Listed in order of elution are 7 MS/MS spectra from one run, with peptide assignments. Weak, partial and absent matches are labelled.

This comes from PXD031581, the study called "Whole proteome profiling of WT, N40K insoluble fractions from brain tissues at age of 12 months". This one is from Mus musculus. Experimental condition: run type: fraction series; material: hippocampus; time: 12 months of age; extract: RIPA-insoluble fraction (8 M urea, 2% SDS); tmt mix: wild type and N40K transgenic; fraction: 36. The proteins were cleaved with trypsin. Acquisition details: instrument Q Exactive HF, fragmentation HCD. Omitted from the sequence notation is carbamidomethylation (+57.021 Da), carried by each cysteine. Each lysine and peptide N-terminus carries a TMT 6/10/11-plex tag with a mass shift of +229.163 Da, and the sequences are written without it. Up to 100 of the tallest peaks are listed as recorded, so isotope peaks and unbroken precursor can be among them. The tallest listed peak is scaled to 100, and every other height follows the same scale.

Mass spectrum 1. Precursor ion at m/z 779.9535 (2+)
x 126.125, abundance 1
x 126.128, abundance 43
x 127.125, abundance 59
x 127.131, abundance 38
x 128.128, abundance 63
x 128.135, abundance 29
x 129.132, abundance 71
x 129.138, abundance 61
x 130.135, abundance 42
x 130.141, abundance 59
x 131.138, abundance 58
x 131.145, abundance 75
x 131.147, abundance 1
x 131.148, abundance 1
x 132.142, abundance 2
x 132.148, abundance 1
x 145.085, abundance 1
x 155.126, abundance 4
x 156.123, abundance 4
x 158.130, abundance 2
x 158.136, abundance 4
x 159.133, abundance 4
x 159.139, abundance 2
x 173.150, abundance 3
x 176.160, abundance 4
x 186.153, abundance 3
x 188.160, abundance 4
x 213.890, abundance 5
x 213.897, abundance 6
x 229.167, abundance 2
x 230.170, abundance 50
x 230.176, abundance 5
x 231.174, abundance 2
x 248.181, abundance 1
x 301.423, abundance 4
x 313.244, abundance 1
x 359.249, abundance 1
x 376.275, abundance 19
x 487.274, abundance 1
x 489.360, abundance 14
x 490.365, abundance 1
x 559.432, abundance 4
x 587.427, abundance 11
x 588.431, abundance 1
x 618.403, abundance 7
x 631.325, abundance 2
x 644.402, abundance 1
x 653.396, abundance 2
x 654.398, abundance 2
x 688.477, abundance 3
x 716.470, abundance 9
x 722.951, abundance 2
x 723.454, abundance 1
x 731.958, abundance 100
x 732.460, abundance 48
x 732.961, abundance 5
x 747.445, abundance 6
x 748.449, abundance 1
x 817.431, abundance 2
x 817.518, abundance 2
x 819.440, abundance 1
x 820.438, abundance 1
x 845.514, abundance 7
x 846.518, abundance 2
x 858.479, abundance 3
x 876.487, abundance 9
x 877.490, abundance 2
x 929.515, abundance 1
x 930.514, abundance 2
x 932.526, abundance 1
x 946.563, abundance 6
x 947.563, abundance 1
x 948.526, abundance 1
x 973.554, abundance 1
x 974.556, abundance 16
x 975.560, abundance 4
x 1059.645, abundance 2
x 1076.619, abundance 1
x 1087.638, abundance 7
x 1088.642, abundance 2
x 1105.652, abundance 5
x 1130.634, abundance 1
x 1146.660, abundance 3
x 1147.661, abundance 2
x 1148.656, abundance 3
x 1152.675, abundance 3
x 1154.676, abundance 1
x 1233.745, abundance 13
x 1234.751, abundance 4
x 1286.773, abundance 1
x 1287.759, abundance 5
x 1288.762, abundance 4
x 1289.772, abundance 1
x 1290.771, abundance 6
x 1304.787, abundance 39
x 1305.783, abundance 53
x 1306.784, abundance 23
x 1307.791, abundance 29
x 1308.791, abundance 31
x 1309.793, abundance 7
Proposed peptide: no peptide assigned

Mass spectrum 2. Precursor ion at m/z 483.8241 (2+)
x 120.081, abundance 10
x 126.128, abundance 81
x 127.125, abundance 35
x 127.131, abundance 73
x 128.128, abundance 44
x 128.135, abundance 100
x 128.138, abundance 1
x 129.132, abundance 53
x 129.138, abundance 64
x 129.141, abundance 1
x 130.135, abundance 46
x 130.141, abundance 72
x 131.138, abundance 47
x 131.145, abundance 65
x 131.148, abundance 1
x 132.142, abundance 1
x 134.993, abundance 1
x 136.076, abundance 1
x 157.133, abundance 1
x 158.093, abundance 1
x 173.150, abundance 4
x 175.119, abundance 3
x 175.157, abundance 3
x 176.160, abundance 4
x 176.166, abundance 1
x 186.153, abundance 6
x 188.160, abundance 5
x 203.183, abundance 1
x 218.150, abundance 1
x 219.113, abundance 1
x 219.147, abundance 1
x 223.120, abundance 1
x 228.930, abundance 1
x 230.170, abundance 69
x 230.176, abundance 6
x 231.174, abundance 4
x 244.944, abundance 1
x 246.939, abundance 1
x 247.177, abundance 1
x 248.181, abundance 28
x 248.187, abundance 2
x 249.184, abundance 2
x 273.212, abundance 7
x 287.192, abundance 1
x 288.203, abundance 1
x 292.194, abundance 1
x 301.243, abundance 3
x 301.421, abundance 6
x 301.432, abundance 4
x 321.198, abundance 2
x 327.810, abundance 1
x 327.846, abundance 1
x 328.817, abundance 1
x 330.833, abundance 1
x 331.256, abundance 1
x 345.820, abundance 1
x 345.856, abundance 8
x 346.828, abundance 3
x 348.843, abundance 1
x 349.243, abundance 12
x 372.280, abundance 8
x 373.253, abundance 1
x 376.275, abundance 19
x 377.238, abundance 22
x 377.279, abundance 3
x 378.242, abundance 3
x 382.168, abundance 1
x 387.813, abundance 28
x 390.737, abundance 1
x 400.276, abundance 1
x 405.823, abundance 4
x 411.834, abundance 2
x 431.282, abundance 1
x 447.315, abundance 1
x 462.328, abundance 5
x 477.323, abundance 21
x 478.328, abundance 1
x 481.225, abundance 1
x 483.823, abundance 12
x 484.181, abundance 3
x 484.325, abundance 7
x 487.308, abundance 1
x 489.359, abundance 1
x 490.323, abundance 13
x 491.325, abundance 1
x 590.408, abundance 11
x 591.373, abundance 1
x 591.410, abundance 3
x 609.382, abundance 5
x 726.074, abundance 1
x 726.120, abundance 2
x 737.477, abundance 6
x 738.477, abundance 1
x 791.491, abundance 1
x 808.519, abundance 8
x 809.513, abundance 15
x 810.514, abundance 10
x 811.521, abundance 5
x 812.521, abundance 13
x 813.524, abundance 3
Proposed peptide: none found

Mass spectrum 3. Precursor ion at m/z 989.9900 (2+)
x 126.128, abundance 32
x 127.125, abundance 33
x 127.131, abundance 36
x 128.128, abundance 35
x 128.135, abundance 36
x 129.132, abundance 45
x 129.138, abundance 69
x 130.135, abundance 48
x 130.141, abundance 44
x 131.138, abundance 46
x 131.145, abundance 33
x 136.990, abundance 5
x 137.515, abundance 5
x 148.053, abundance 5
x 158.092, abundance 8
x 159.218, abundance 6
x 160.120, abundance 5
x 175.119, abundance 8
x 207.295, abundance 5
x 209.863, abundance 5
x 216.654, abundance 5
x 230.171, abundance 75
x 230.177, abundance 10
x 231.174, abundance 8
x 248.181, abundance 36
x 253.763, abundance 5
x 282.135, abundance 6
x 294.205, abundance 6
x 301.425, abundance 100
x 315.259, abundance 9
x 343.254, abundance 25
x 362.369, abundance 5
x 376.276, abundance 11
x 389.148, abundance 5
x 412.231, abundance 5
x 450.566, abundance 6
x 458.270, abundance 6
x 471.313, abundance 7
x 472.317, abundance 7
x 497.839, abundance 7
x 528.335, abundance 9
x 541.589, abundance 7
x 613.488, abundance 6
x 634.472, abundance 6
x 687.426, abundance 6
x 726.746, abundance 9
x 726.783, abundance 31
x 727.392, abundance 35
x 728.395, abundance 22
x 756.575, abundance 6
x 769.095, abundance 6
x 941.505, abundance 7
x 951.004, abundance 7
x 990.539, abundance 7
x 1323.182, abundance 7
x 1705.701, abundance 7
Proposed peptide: unassigned

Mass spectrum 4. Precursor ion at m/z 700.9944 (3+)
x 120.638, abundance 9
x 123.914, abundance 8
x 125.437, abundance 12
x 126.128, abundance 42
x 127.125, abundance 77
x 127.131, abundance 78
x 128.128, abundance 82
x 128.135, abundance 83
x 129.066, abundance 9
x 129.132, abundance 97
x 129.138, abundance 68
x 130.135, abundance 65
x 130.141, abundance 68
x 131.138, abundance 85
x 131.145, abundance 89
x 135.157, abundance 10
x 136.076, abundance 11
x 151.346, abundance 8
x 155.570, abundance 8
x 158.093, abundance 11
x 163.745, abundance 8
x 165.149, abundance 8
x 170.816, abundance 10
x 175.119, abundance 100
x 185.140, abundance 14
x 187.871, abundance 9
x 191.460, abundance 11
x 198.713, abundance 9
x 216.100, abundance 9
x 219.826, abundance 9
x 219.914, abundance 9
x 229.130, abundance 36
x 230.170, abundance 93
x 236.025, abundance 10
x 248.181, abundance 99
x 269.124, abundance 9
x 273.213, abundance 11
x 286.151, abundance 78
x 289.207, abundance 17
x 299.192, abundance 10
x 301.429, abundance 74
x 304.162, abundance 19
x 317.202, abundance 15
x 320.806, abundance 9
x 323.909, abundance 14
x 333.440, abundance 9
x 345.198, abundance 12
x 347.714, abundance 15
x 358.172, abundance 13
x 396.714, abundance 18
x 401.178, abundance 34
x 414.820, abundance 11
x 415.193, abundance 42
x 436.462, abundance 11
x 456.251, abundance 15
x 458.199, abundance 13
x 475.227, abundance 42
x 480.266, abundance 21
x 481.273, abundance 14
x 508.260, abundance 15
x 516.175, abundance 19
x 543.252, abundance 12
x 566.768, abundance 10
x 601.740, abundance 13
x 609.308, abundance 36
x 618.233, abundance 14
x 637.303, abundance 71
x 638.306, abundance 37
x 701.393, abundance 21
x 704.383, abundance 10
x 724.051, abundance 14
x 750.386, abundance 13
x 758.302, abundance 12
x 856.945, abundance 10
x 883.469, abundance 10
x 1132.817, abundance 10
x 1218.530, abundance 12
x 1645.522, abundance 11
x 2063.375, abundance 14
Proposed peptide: no confident match

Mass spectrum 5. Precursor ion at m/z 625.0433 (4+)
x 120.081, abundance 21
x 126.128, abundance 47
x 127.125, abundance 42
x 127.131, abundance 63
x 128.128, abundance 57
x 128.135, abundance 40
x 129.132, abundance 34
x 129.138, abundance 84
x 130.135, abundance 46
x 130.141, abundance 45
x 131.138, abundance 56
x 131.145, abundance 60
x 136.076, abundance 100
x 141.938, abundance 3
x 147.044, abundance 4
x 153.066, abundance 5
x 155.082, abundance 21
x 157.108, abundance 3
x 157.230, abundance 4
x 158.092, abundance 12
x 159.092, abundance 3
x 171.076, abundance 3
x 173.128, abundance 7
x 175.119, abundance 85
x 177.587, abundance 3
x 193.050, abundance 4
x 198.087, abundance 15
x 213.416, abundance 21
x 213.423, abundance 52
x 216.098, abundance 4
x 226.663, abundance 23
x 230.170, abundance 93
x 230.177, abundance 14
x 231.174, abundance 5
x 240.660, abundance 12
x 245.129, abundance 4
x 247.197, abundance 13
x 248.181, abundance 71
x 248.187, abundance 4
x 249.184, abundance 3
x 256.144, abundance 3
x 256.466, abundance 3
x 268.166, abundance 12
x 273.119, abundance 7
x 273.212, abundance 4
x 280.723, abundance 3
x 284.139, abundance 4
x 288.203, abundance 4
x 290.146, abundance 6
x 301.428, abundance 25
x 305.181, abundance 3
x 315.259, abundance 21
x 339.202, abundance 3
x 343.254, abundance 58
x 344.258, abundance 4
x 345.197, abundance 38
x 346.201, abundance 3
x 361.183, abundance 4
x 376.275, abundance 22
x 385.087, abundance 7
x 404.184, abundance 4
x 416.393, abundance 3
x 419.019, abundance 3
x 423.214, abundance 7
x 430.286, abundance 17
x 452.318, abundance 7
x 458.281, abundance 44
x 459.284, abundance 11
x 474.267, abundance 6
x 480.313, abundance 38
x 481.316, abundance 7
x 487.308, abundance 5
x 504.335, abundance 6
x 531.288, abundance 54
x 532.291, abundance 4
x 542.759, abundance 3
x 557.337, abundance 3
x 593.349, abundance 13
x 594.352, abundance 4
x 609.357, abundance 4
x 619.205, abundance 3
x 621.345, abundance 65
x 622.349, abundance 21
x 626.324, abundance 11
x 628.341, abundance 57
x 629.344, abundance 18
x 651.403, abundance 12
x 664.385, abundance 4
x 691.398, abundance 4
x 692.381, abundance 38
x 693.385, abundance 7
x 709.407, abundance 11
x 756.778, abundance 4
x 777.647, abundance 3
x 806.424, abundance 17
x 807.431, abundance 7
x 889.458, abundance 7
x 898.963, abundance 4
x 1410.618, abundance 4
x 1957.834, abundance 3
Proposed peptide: unidentified

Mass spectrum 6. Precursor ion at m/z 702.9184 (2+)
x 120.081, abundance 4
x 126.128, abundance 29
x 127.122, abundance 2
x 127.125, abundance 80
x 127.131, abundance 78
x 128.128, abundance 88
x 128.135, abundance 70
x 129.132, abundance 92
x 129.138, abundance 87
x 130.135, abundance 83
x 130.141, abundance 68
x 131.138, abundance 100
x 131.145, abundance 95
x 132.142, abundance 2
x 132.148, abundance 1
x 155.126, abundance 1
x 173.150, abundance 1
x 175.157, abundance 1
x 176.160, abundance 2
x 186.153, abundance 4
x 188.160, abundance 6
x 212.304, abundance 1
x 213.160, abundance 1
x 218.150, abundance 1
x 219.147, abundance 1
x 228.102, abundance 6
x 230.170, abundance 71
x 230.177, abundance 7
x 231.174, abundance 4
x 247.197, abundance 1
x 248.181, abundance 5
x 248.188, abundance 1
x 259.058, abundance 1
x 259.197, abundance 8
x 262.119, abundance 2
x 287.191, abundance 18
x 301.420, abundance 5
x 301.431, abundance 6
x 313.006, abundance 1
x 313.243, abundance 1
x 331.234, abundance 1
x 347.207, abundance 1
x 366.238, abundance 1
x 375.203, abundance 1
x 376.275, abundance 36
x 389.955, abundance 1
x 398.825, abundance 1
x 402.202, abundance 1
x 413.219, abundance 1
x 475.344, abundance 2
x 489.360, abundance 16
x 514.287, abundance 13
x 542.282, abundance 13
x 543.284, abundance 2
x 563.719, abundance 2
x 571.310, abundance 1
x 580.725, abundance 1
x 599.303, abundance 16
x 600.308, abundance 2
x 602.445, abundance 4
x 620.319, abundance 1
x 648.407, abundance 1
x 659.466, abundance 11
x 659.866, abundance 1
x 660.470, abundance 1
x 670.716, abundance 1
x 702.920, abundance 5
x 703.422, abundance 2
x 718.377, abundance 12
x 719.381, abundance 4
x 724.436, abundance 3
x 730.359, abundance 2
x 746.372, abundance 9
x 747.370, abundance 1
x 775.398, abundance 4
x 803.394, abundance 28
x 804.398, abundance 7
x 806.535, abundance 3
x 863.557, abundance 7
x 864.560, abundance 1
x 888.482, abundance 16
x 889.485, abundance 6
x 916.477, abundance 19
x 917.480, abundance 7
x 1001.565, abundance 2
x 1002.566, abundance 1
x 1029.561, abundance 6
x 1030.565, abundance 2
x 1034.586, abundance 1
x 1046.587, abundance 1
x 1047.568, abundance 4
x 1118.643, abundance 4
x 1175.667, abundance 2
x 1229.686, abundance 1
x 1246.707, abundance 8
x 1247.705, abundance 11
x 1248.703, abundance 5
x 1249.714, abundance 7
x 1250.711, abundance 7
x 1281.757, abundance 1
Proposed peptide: no confident match

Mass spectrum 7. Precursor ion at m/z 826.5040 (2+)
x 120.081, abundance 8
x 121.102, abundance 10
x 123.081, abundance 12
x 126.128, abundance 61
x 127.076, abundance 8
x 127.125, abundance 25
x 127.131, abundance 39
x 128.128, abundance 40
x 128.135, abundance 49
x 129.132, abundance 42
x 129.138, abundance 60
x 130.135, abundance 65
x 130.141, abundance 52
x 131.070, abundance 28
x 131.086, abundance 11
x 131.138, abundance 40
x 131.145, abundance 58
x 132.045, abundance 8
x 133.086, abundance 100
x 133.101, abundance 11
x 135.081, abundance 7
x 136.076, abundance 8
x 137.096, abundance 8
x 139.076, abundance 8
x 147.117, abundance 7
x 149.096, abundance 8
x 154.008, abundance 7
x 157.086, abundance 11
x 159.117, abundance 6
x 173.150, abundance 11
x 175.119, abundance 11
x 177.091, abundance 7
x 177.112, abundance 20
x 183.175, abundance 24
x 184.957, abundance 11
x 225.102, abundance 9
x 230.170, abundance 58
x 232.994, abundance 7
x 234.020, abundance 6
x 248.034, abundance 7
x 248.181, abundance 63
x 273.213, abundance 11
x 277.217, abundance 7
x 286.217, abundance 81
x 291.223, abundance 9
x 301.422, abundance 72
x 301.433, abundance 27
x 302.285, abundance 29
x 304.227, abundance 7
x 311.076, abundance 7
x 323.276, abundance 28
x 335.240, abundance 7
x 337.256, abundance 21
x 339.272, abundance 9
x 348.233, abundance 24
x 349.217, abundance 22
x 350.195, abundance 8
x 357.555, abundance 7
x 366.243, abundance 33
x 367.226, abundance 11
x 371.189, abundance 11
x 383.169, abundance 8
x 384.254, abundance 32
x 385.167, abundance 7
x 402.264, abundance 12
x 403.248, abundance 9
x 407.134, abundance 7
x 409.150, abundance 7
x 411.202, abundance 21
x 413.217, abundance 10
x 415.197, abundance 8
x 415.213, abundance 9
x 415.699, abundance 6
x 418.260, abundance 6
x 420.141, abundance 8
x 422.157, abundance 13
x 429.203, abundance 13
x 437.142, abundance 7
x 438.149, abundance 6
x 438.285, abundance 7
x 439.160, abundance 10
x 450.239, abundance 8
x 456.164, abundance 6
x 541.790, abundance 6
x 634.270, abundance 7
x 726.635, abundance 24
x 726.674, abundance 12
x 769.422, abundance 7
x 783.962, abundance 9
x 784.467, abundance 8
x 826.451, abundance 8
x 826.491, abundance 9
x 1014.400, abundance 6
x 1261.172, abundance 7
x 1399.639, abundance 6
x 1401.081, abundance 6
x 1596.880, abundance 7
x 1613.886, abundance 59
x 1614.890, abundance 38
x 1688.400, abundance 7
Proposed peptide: no reliable match